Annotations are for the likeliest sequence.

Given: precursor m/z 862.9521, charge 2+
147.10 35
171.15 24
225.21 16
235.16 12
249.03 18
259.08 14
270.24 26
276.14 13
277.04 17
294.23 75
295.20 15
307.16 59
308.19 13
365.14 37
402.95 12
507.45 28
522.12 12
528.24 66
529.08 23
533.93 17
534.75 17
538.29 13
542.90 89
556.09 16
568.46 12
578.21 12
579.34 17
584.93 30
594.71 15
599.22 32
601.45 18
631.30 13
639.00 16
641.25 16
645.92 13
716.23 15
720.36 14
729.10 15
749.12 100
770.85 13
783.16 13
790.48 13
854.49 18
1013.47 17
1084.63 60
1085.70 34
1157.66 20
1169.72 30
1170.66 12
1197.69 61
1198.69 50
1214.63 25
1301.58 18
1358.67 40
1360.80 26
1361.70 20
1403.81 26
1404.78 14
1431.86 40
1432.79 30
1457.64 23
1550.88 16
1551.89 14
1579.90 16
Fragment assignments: 147.10 is y1, 294.23 is y2, 365.14 is y3, 528.24 is y4, 641.25 is y5, 584.93 is y10++, 749.12 is y13++, 1013.47 is b9, 1084.63 is b10, 542.90 is b10++, 1197.69 is b11, 1360.80 is b12, 1431.86 is b13, 276.14 is y2-H2O, 1169.72 is a11, 1403.81 is a13, 1550.88 is a14, 529.08 is y4 isotope, 1085.70 is b10 isotope, 1198.69 is b11 isotope, 1361.70 is b12 isotope, 1432.79 is b13 isotope
Candidates:
1) LDVNDRTQAAIYAFK [99%]
Calculated mass: 1723.8893 Da | Mass error: +0.2 ppm | Backbone bonds with an ion: 8 of 14 | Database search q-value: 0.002 | Protein match: Stage 0 sporulation protein A homolog (Ccel_1863, B8I368) | Residues: 197-211 | Organism: Ruminiclostridium cellulolyticum | Precursor neutral mass: 1723.890 Da | Order taken from the database: L1-D2, V3-D5, R6-A9

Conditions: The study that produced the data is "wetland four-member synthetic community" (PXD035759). The proteins were cleaved with trypsin. Acquisition details: instrument LTQ Orbitrap Elite, fragmentation HCD. Low-resolution MS/MS; allow 0.5 m/z on fragment masses.